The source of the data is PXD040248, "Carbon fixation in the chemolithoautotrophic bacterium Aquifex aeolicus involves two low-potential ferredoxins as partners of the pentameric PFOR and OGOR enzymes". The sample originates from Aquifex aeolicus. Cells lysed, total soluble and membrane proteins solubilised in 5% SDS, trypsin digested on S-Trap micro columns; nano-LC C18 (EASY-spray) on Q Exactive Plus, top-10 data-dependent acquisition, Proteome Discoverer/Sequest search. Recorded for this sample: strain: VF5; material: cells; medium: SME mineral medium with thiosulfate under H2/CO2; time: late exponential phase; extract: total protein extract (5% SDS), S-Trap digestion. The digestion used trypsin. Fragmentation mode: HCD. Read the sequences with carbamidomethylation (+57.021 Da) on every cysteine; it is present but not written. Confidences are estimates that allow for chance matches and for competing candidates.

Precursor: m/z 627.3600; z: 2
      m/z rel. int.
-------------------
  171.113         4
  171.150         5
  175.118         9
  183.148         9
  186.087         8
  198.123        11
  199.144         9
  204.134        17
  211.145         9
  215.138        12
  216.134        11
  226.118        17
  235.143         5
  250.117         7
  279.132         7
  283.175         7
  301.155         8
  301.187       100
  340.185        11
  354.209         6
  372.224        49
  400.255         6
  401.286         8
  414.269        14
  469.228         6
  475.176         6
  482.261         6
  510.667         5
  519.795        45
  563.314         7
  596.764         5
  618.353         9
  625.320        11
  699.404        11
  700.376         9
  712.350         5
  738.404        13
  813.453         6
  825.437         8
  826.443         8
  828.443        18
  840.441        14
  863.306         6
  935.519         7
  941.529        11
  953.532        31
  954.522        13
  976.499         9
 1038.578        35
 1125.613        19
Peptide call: KSPLEEGVLPGK
Match confidence: near certain, 99%
PTMs: none
Calculated monoisotopic mass: 1252.7027 Da
Explained intensity: 61%
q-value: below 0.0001
Source protein: Type 2 topoisomerase subunit B (gyrB, O67137)
Residues: 400-411
Order taken from the database: E6-V8, G11-K12
Ions assigned:
y_2: 204.134
y_3: 301.187
y_4: 414.269
y_7: 699.404
y_8: 828.443
y_9: 941.529
y_10: 1038.578
y_10++: 519.795
y_11: 1125.613
y_11++: 563.314
b_2: 216.134
b_8: 840.441
b_9: 953.532
y_3-H2O: 283.175
b_2-H2O: 198.123
b_9-H2O: 935.519
parent-H2O++: 618.353
PL-CO internal: 183.148
PL internal: 211.145
PLE internal: 340.185
PLEE internal: 469.228
PLEEGV internal: 625.320